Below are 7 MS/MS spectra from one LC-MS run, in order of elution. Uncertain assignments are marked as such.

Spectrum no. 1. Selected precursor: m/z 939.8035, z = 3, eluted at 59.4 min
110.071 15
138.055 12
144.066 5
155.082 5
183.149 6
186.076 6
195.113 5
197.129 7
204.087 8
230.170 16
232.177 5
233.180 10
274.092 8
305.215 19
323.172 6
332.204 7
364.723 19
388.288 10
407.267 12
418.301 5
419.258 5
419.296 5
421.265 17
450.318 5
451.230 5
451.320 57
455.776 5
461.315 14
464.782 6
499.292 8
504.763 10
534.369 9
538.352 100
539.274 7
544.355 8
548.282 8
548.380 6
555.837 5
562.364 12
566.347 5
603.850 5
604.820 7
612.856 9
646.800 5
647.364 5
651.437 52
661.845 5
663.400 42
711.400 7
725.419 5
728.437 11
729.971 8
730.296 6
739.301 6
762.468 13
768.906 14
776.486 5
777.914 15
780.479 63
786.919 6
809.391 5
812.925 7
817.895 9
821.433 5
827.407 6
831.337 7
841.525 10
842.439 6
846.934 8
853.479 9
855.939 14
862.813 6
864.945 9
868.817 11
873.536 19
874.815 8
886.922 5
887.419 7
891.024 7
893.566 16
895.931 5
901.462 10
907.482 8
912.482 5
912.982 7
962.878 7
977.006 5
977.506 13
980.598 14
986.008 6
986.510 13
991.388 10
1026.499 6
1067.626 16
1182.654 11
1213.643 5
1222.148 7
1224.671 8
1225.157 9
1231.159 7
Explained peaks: [(451.320, "y1"), (538.352, "y2"), (651.437, "y3"), (780.479, "y4"), (893.566, "y5"), (980.598, "y6"), (1067.626, "y7"), (1182.654, "y8"), (461.315, "b1"), (562.364, "b2"), (762.468, "y4-H2O"), (544.355, "b2-H2O"), (728.437, "b4-H3PO4"), (809.391, "b4-NH3"), (364.723, "b4-H3PO4++"), (841.525, "b5-H3PO4"), (421.265, "b5-H3PO4++"), (504.763, "b6-H3PO4++"), (548.282, "b7-H3PO4++"), (604.820, "b8-H3PO4++"), (661.845, "b9-H3PO4++"), (534.369, "a2"), (305.215, "intact tag")]
Top candidate: (tmtpro)-RTPS(ph)LS(ph)SLNSQDSSIEISK(tmtpro)
ID confidence: low
Also possible: (tmtpro)-RTPS(ph)LSS(ph)LNSQDSSIEISK(tmtpro) (low)
Precursor neutral mass: 2816.389 Da

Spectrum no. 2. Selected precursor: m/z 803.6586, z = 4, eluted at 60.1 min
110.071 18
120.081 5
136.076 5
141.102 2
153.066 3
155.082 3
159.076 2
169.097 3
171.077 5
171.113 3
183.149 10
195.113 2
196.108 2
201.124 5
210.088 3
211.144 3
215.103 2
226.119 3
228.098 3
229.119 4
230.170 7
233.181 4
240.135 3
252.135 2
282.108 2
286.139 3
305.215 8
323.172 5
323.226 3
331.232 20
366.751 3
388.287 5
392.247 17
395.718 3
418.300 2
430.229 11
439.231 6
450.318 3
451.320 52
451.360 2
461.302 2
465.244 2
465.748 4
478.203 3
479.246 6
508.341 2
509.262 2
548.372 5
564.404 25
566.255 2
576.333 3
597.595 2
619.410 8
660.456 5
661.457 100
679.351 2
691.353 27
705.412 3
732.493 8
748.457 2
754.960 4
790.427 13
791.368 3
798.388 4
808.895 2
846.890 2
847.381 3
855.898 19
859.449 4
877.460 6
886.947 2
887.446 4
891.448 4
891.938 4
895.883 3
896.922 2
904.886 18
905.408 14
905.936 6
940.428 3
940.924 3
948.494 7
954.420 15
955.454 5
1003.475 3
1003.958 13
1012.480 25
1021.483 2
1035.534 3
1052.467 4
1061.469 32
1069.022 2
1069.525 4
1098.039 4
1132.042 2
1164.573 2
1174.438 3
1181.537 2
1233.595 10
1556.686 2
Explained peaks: [(451.320, "y1"), (564.404, "y2"), (661.457, "y3"), (331.232, "y3++"), (732.493, "y4"), (366.751, "y4++"), (392.247, "b1"), (576.333, "b3"), (691.353, "b4"), (790.427, "b5"), (877.460, "b6"), (948.494, "b7"), (1035.534, "b8"), (1164.573, "b9"), (1556.686, "b12"), (847.381, "b13++"), (904.886, "b14++"), (954.420, "b15++"), (1003.958, "b16++"), (1061.469, "b17++"), (859.449, "b6-H2O"), (1233.595, "b10-H3PO4"), (798.388, "b13-H3PO4++"), (855.898, "b14-H3PO4++"), (895.883, "b14-H2O++"), (1012.480, "b17-H3PO4++"), (1052.467, "b17-H2O++"), (1069.022, "b18-H3PO4++"), (461.302, "a2"), (141.102, "internal AP-CO"), (159.076, "internal SA"), (169.097, "internal AP"), (171.113, "internal LG"), (183.149, "internal PL-CO"), (201.124, "internal DL-CO"), (211.144, "internal PL"), (215.103, "internal DV"), (226.119, "internal PQ"), (229.119, "internal DL"), (286.139, "internal DLG"), (478.203, "internal PQHD"), (110.071, "Imm-H"), (305.215, "intact tag"), (1069.525, "b18-H3PO4++ isotope")]
Top candidate: (tmtpro)-SPSDVSASES(ph)PQHDVVDLGSTAPLK(tmtpro)
ID confidence: high
Modified residues: a TMTpro tag on the N-terminus, phosphorylation on S10 and a TMTpro tag on K25
Calculated mass: 3210.5943 Da
Matched intensity: 71%
Cleavages seen: 18 of 24
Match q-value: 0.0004
Precursor neutral mass: 3210.605 Da

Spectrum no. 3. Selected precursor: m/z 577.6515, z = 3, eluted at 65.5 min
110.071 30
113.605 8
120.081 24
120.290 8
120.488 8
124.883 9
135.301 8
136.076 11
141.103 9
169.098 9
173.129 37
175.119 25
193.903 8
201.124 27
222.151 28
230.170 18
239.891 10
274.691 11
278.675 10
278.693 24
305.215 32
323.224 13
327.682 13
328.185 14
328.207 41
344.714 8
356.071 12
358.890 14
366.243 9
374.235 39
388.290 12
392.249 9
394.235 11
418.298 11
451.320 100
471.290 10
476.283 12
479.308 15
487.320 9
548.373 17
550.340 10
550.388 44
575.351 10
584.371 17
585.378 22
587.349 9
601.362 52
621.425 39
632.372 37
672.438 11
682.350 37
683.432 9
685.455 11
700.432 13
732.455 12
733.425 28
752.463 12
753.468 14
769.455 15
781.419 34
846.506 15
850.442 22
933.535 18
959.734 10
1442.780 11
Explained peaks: [(175.119, "y1"), (476.283, "y4"), (575.351, "y5"), (632.372, "y6"), (733.425, "y7"), (846.506, "y8"), (933.535, "y9"), (418.298, "b1"), (487.320, "b2-H3PO4"), (601.362, "b3-H3PO4"), (700.432, "b4-H3PO4"), (305.215, "intact tag")]
Top candidate: (tmtpro)-LS(ph)NVSLTGVSTIR
ID confidence: high
Modified residues: a TMTpro tag on the N-terminus and phosphorylation on S2
Calculated mass: 1729.9300 Da
Matched intensity: 21%
Cleavages seen: 8 of 12
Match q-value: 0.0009
Precursor neutral mass: 1729.933 Da

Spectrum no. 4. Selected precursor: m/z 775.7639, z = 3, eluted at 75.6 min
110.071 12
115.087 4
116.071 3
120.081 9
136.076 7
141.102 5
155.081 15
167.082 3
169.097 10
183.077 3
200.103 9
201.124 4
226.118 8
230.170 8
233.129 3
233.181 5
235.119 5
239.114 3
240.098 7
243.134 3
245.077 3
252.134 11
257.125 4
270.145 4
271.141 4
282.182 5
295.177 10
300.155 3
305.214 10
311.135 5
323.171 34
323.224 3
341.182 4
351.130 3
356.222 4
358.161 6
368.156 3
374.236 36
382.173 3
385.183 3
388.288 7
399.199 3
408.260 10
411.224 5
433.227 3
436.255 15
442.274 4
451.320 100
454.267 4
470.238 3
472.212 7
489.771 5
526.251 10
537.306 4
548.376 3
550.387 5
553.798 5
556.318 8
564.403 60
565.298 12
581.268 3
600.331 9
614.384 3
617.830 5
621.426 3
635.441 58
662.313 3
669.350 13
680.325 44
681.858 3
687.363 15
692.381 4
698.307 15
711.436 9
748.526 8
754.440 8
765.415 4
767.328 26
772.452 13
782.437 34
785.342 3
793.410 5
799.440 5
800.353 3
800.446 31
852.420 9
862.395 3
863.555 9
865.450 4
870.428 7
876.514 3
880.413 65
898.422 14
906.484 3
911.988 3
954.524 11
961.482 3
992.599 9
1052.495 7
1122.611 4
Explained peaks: [(451.320, "y1"), (564.403, "y2"), (635.441, "y3"), (748.526, "y4"), (863.555, "y5"), (992.599, "y6"), (472.212, "b1"), (698.307, "b3"), (785.342, "b4"), (898.422, "b5"), (1052.495, "b7"), (600.331, "b3-H3PO4"), (687.363, "b4-H3PO4"), (767.328, "b4-H2O"), (800.446, "b5-H3PO4"), (880.413, "b5-H2O"), (954.524, "b7-H3PO4"), (1122.611, "b9-H3PO4"), (870.428, "a5"), (141.102, "internal PA-CO"), (155.081, "internal PG"), (169.097, "internal PA"), (201.124, "internal SL"), (226.118, "internal GPA"), (243.134, "internal LE"), (245.077, "internal ED"), (252.134, "internal PGP"), (282.182, "internal PAL"), (300.155, "internal DIA"), (323.171, "internal PGPA"), (358.161, "internal LED"), (411.224, "internal PALE"), (436.255, "internal PGPAL"), (526.251, "internal PALED"), (565.298, "internal PGPALE"), (305.214, "intact tag")]
Top candidate: (tmtpro)-S(ph)PESLPGPALEDIAIK(tmtpro)
ID confidence: fairly high
Modified residues: a TMTpro tag on the N-terminus, phosphorylation on S1 and a TMTpro tag on K16
Calculated mass: 2324.2526 Da
Matched intensity: 59%
Cleavages seen: 11 of 15
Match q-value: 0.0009
Precursor neutral mass: 2324.270 Da

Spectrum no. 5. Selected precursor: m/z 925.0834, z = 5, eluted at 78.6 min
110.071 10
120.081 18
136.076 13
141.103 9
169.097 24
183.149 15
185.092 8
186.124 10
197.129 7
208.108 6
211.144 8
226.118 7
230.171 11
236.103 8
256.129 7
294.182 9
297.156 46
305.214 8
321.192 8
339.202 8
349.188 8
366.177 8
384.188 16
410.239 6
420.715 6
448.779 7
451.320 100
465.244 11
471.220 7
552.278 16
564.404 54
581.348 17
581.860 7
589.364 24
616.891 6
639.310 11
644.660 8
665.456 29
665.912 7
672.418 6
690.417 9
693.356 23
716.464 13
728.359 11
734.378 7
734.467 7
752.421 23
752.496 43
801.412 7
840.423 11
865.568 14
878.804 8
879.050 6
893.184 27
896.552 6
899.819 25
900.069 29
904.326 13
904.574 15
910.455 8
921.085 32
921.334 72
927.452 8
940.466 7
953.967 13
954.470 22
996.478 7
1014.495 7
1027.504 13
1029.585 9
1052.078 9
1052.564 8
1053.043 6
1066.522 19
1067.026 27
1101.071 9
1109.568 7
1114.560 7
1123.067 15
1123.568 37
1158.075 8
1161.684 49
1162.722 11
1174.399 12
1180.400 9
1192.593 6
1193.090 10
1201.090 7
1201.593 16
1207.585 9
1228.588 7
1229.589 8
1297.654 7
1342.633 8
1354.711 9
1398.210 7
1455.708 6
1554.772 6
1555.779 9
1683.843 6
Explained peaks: [(451.320, "y1"), (564.404, "y2"), (665.456, "y3"), (752.496, "y4"), (865.568, "y5"), (616.891, "y9++"), (465.244, "b1"), (693.356, "b3"), (840.423, "b4"), (927.452, "b5"), (1014.495, "b6"), (1228.588, "b8"), (1342.633, "b9"), (1455.708, "b10"), (1554.772, "b11"), (910.455, "b13++"), (953.967, "b14++"), (1066.522, "b16++"), (1123.067, "b17++"), (734.467, "y4-H2O"), (996.478, "b6-H2O"), (1114.560, "b17-NH3++"), (1158.075, "b18-NH3++"), (1201.090, "b19-H3PO4++"), (256.129, "internal SPA"), (297.156, "internal PAQ"), (339.202, "internal PQL"), (384.188, "internal SPAQ"), (410.239, "internal PAQL"), (552.278, "internal PAQSPA"), (110.071, "Imm-H"), (120.081, "Imm-F"), (305.214, "intact tag"), (954.470, "b14++ isotope"), (1067.026, "b16++ isotope"), (1123.568, "b17++ isotope"), (1201.593, "b19-H3PO4++ isotope"), (1229.589, "b8 isotope"), (1555.779, "b11 isotope")]
Top candidate: (tmtpro)-C(cam)VEFSSVDNIVQHSPQLSS(ph)PIISPAQSPAPAQLSTLK(tmtpro)
ID confidence: low
Also possible: (tmtpro)-C(cam)VEFSSVDNIVQHSPQLSSPIIS(ph)PAQSPAPAQLSTLK(tmtpro) (very low); (tmtpro)-C(cam)VEFSSVDNIVQHSPQLSSPIISPAQS(ph)PAPAQLSTLK(tmtpro) (very low); (tmtpro)-C(cam)VEFSSVDNIVQHSPQLS(ph)SPIISPAQSPAPAQLSTLK(tmtpro) (very low)
Precursor neutral mass: 4620.381 Da

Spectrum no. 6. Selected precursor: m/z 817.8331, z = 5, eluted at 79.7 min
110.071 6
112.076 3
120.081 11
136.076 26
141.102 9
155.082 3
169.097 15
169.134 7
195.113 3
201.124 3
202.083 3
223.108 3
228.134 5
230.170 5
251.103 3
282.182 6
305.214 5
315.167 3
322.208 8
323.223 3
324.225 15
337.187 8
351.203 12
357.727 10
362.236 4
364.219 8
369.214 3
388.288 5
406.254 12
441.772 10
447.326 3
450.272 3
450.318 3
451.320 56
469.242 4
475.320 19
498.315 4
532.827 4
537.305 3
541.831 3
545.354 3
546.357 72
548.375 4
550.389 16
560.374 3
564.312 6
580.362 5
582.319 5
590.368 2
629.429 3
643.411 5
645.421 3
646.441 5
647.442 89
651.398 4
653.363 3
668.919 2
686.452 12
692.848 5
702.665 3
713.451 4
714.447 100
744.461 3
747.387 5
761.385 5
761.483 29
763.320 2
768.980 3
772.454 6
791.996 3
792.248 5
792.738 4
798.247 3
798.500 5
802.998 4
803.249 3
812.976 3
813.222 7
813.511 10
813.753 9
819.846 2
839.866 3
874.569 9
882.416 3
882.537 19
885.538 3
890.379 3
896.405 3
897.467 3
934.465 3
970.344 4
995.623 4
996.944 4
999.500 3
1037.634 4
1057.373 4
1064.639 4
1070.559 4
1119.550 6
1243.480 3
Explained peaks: [(451.320, "y1"), (550.389, "y2"), (647.442, "y3"), (324.225, "y3++"), (761.483, "y4"), (874.569, "y5"), (1037.634, "y6"), (362.236, "b1"), (475.320, "b2"), (546.357, "b3"), (643.411, "b4"), (714.447, "b5"), (882.537, "b7"), (995.623, "b8"), (1119.550, "b19++"), (629.429, "y3-H2O"), (744.461, "y4-NH3"), (1064.639, "b9-H2O"), (1070.559, "b19-H3PO4++"), (447.326, "a2"), (686.452, "a5"), (141.102, "internal AP-CO"), (155.082, "internal PG"), (169.097, "internal AP"), (201.124, "internal LS"), (202.083, "internal SN"), (223.108, "internal SY-CO"), (228.134, "internal NL"), (251.103, "internal SY"), (282.182, "internal IAP"), (315.167, "internal LSN"), (337.187, "internal APAP"), (369.214, "internal PALS"), (450.272, "internal PAPAL"), (469.242, "internal PGLSN"), (537.305, "internal PAPALS"), (110.071, "Imm-H"), (136.076, "Imm-Y"), (305.214, "intact tag")]
Top candidate: (tmtpro)-GIAPAPALSVS(ph)PQNNHSPDPGLSNLAASYLNPVK(tmtpro)
ID confidence: low
Also possible: (tmtpro)-GIAPAPALSVSPQNNHS(ph)PDPGLSNLAASYLNPVK(tmtpro) (low); (tmtpro)-GIAPAPALS(ph)VSPQNNHSPDPGLSNLAASYLNPVK(tmtpro) (very low)
Precursor neutral mass: 4084.129 Da

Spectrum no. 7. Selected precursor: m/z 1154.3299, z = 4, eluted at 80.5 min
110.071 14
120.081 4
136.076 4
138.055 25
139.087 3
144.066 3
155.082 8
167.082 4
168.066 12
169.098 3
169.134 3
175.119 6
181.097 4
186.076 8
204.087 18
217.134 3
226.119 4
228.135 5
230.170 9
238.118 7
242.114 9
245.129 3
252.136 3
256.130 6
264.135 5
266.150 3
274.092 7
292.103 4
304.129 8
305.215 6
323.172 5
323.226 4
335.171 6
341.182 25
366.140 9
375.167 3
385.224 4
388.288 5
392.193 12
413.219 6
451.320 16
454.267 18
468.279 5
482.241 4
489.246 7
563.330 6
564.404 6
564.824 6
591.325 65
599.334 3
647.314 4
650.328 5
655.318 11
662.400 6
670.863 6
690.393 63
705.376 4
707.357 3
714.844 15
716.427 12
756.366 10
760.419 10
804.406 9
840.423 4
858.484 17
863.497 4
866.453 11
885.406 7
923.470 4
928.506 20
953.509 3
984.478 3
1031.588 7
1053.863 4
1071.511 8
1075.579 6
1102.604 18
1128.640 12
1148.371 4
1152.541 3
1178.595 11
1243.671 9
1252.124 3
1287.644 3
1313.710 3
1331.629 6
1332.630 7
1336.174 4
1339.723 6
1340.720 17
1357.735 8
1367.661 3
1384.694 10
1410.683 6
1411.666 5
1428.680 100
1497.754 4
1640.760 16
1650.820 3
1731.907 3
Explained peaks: [(175.119, "y1"), (655.318, "y5"), (756.366, "y6"), (885.406, "y7"), (984.478, "y8"), (1071.511, "y9"), (1331.629, "y11"), (1428.680, "y12"), (714.844, "y12++"), (1640.760, "y14"), (1252.124, "y19++"), (1287.644, "y20++"), (1336.174, "y21++"), (1384.694, "y22++"), (923.470, "y22+++"), (242.114, "b2"), (341.182, "b3"), (454.267, "b4"), (591.325, "b5"), (690.393, "b6"), (858.484, "b8"), (1102.604, "b10"), (1357.735, "b13"), (323.172, "b3-H2O"), (385.224, "b7-H2O++"), (1339.723, "b13-H2O"), (563.330, "a5"), (662.400, "a6"), (155.082, "internal PG"), (169.098, "internal PA"), (217.134, "internal PF-CO"), (226.119, "internal GPA"), (228.135, "internal QV"), (238.118, "internal PGT-H2O"), (245.129, "internal PF"), (252.136, "internal PGP"), (256.130, "internal PGT"), (266.150, "internal PAP"), (413.219, "internal PAPF"), (716.427, "internal PAK(tmtpro)D"), (760.419, "internal K(tmtpro)DPD"), (928.506, "internal PAK(tmtpro)DPD"), (110.071, "Imm-H"), (120.081, "Imm-F"), (136.076, "Imm-Y"), (305.215, "intact tag"), (1332.630, "y11 isotope")]
Top candidate: (ac)-AQVLHVPAPFPGTPGPAS(ph)PPAFPAK(tmtpro)DPDPPYSVETPYGYR
ID confidence: medium
Also possible: (ac)-AQVLHVPAPFPGT(ph)PGPASPPAFPAK(tmtpro)DPDPPYSVETPYGYR (very low)
Precursor neutral mass: 4613.290 Da

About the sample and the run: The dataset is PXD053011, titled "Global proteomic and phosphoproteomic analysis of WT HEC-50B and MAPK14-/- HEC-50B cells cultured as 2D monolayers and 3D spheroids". The sample was sourced from Homo sapiens. Sample conditions: strain: HEC-50B; material: cells; time: 12 days culture; extract: phosphopeptides (Fe-NTA enrichment); mixed conditions: wild type and MAPK14 knockout, 2D monolayer and 3D spheroid; fraction: 2. Enzyme: trypsin. Fragmentation: HCD; instrument: Orbitrap Exploris 480.